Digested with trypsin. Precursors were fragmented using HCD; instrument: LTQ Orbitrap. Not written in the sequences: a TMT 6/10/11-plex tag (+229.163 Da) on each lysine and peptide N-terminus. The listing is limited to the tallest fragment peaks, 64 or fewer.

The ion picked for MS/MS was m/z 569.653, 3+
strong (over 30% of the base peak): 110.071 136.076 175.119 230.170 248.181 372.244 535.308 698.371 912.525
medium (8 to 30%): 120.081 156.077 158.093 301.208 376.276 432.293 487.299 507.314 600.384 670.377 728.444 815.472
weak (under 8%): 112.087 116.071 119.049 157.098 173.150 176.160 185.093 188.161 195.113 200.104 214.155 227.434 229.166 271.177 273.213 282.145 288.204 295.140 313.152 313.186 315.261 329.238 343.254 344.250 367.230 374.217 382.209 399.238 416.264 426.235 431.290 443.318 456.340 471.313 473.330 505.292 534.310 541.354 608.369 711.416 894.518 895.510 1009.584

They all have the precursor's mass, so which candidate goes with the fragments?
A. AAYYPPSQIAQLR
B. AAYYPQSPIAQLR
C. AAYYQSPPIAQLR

Candidate A.

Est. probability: 99%
Ion assignments: immonium R-NH3 at 112.087, immonium Y at 136.076, internal-PS-CO at 157.098, y1-NH3 at 158.093, y1 at 175.119, internal-PS at 185.093, internal-PP at 195.113, internal-AQ at 200.104, tag ion at 230.170, y2-NH3 at 271.177, a1 at 273.213, internal-PPS at 282.145, y2 at 288.204, internal-PSQ-H2O at 295.140, b1 at 301.208, internal-PSQ at 313.152, internal-QIA at 313.186, a2 at 344.250, b2 at 372.244, y3-NH3 at 399.238, y3 at 416.264, internal-PSQI at 426.235, y4 at 487.299, y9²⁺ at 505.292, a3 at 507.314, b3 at 535.308, y5 at 600.384, a4 at 670.377, b4 at 698.371, y6-NH3 at 711.416, y6 at 728.444, y7 at 815.472, y8-H2O at 894.518, y8-NH3 at 895.510, y8 at 912.525, y9 at 1009.584